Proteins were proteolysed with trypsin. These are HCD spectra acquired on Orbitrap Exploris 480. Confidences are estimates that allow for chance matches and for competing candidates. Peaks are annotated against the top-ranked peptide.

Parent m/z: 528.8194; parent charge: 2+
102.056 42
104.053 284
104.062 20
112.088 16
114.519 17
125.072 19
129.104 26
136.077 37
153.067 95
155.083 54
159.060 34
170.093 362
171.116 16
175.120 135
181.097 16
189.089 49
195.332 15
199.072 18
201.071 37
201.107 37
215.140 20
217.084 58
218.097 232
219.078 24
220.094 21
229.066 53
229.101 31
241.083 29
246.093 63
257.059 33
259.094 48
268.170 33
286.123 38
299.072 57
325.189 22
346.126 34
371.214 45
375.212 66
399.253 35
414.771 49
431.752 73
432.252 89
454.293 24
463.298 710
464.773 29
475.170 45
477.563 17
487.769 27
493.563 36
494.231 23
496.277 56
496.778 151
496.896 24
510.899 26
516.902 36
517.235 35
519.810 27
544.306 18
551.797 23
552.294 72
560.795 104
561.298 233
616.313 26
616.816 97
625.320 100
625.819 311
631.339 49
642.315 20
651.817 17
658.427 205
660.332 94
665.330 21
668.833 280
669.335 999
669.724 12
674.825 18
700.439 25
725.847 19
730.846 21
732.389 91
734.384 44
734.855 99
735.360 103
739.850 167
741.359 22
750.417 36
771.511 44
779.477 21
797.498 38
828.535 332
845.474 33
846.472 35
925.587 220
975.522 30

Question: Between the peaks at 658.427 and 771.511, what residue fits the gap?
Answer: The separation is 113.084, consistent with leucine or isoleucine (L/I) at residue mass 113.084.

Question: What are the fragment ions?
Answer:
* 102.056 = Imm-E
* 104.053 = Imm-M
* 112.088 = Imm-R-NH3
* 129.104 = y_1-H2O
* 201.107 = a_2
* 229.101 = b_2
* 286.123 = b_3
* 414.771 = y_7 2+
* 454.293 = y_8-H2O 2+
* 463.298 = y_8 2+
* 519.810 = precursor-H2O 2+
* 658.427 = y_5
* 771.511 = y_6
* 828.535 = y_7
* 925.587 = y_8

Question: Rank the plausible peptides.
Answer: MPGIELLRK (confidence 0.95)

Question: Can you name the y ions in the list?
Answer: y5, y6, y7 and y8.

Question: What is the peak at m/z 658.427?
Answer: The ion y_5 gives the peak at m/z 658.427; it corresponds to the last 5 residues (ELLRK), charge 1+.

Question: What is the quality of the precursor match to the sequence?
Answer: The error is +7.7 ppm, given a calculated m/z of 528.8153.

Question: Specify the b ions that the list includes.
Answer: b2 and b3.